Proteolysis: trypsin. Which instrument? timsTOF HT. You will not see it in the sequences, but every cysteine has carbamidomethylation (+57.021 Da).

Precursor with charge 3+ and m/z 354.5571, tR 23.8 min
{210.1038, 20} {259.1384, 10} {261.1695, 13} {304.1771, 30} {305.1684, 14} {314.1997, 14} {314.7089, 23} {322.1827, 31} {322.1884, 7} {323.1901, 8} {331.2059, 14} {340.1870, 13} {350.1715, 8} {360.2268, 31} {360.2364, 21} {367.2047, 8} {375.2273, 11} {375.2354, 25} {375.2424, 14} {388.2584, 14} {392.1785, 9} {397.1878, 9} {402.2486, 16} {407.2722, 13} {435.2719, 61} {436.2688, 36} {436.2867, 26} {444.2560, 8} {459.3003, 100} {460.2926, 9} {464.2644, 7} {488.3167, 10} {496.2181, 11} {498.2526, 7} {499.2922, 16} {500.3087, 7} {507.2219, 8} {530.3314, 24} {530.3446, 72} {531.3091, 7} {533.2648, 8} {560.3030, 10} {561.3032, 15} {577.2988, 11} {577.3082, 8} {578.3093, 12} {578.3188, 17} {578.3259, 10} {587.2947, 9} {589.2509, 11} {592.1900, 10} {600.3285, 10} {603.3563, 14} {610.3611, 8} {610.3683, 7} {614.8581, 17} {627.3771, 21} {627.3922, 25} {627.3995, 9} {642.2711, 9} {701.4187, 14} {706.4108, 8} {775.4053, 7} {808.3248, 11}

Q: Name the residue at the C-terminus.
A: K = lysine.

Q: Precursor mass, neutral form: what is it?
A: It comes to 1060.649 Da, via (m/z − 1.00728) × 3.

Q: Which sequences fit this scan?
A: HAILPAVGRK [very high]

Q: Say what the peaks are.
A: {"304.1771": "b3-H2O", "314.1997": "y6 2+", "322.1884": "b3", "360.2364": "y3", "435.2719": "b4", "459.3003": "y4", "530.3446": "y5", "603.3563": "b6", "610.3683": "y6-NH3", "627.3922": "y6"}

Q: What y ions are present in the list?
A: y3, y4, y5 and y6.

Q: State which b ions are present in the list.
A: b3, b4 and b6.